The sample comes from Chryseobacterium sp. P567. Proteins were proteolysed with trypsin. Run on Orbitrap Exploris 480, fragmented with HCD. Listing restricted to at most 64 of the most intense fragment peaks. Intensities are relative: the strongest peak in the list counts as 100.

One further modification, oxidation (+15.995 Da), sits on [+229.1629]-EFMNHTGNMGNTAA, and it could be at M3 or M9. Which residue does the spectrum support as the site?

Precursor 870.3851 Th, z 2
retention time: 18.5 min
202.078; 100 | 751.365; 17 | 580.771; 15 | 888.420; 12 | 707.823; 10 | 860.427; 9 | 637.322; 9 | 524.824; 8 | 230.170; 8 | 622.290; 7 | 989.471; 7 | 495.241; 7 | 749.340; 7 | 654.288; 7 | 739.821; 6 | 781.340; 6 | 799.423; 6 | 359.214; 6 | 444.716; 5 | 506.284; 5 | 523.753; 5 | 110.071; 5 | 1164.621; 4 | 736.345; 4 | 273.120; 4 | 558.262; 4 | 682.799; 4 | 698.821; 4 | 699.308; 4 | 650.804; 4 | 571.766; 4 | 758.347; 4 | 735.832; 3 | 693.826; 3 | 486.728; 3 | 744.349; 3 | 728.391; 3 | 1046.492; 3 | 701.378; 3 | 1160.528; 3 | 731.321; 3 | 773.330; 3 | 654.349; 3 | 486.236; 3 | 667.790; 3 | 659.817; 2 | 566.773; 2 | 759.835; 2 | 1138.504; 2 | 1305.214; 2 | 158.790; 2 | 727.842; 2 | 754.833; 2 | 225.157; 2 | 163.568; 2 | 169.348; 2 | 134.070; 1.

Looking at b8²⁺ at 580.771, b4 at 751.365 and b5 at 888.420, the match is with M9, not with M3. The modified site is M9, giving [+229.1629]-EFMNHTGNM[+15.9949]GNTAA.

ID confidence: very strong
Labelled peaks:
mz,ion
359.214,b1
506.284,b2
637.322,b3
751.365,b4
888.420,b5
989.471,b6
1046.492,b7
523.753,b7²⁺
1160.528,b8
580.771,b8²⁺
654.288,b9²⁺
682.799,b10²⁺
739.821,b11²⁺
571.766,b8-H2O²⁺
781.340,b12-H2O²⁺
860.427,a5
273.120,int. TGN
110.071,immonium H
230.170,tag ion